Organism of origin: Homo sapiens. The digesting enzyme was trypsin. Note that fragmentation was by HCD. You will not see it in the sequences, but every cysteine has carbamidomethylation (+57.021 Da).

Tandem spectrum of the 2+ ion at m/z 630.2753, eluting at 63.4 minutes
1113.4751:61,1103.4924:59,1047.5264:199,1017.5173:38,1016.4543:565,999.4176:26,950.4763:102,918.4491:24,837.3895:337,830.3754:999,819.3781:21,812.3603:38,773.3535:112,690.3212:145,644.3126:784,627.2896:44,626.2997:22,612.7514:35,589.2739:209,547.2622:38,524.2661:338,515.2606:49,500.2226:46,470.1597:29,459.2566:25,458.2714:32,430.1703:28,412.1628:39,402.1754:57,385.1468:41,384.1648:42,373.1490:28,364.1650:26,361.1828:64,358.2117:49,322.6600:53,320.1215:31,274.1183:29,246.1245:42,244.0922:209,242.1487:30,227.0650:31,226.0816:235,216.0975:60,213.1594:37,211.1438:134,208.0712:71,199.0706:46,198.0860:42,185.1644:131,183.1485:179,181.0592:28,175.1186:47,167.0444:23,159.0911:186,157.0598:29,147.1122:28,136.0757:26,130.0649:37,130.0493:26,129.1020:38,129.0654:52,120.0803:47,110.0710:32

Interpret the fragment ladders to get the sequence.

Precursor m/z = 630.2753, charge = 2+, neutral mass = 1258.536 Da.

Reading the y ions from the C-terminus, with water plus a proton (19.018) as the start:
y1 175.1186: +156.1008 = R
y ion 361.1828: +186.0642 = a gap consistent with W, or A + D, or E + G
y ion 547.2622: +186.0794 = W
y ion 644.3126: +97.0504 = P
y ion 773.3535: +129.0409 = E
y ion 830.3754: +57.0219 = G
y ion 1016.4543: +186.0789 = W
y ion 1103.4924: +87.0381 = S
From the last y ion to the whole peptide (MH+): 156.05 = N with the terminal +42.01

The b-ion series, read from the N-terminus, with a start of 1.007 (one proton):
b1 157.0598: +156.0525 = N with the terminal +42.01
b2 244.0922: +87.0324 = S
b3 430.1703: +186.0781 = W

So far the sequence reads [+42.0106]-NSWGEPW<gap 186.0642>R, with masses in place of the unread parts.

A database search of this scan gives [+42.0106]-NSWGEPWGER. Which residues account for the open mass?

- GE: calculated 186.064, observed 186.0642
Its calculated mass is 1258.537 Da, and the precursor gives 1258.536.

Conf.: very high
Peak annotations:
y7: 830.3754
y5: 644.3126
y8: 1016.4543
b2-H2O: 226.0816
b2: 244.0922
immonium W: 159.0911
y6: 773.3535
y3: 361.1828
a2: 216.0975
y9: 1103.4924
a3: 402.1754
y5^2: 322.6600
a1: 129.0654
y1: 175.1186
y8-NH3^2: 500.2226
y5-NH3: 627.2896
internal SW-CO: 246.1245
b3-H2O: 412.1628
y7-H2O: 812.3603
y4: 547.2622
b2-NH3: 227.0650
b1: 157.0598
internal SW: 274.1183
b4-NH3: 470.1597
internal WGE: 373.1490
b3: 430.1703
y5-H2O: 626.2997